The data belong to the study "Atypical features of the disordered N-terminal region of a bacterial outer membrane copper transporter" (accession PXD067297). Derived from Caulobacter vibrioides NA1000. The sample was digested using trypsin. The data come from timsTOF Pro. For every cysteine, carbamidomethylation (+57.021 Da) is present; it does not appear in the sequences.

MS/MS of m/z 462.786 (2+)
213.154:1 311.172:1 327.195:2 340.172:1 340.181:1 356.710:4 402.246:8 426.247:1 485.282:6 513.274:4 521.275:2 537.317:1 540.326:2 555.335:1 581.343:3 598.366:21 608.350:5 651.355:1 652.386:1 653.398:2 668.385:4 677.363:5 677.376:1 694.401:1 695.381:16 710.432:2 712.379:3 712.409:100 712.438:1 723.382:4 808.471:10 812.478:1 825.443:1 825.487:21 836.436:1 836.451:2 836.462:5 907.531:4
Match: VINLT(-h2o)GLGR
Confidence: 90%
Mods: dehydration on T5
Theoretical neutral mass: 923.5552 Da
From protein: TonB-dependent receptor (CCNA_02910, A0A0H3CBS1)
Protein positions: 264-272
Organism: Caulobacter vibrioides
Neutral mass: 923.557 Da
Order not shown by the fragments: G6-R9
Ion assignments:
m/z 311.172: int NLT(-h2o)
m/z 356.710: y7++
m/z 402.246: y4
m/z 485.282: y5
m/z 581.343: y6-NH3
m/z 598.366: y6
m/z 694.401: y7-H2O
m/z 695.381: y7-NH3
m/z 712.409: y7
m/z 808.471: y8-NH3
m/z 825.487: y8